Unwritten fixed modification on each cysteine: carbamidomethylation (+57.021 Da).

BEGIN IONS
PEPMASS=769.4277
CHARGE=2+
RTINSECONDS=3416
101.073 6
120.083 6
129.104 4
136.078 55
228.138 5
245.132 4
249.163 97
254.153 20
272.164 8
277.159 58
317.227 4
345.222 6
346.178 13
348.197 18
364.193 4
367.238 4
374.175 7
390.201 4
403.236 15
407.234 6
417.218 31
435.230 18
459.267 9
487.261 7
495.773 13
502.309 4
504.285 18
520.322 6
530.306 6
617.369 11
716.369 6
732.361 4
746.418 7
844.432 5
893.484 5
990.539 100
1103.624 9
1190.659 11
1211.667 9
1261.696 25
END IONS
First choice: YIASLPFELTGAQK [firm]
Mods: none | Chemical formula: C72H112N16O21 | Theoretical neutral mass: 1536.8188 Da | Error: +14.3 ppm | Share of listed intensity explained: 87% | Bonds covered: 9 of 13 | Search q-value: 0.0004 | Measured neutral mass: 1536.841 Da | Order not fixed by the main ion series: Y1-I2, G11-K14
Matched peaks: 101.073 [imm(Q)]; 120.083 [imm(F)]; 129.104 [y1-H2O]; 136.078 [imm(Y)]; 245.132 [internal-PF]; 249.163 [a2]; 254.153 [internal-IAS-H2O]; 272.164 [internal-IAS]; 277.159 [b2]; 348.197 [b3]; 374.175 [internal-PFE]; 403.236 [y4]; 407.234 [a4]; 417.218 [b4-H2O]; 435.230 [b4]; 487.261 [y9-NH3++]; 495.773 [y9++]; 504.285 [y5]; 530.306 [b5-H2O]; 617.369 [y6]; 746.418 [y7]; 893.484 [y8]; 990.539 [y9]; 1103.624 [y10]; 1190.659 [y11]; 1261.696 [y12]

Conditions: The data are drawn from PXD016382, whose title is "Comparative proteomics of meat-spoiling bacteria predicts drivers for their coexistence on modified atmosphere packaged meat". Experimental condition: material: bacterial cells; medium: meat simulation medium; time: exponential growth phase. Digest: trypsin. Instrument and fragmentation method: Q Exactive HF-X, HCD.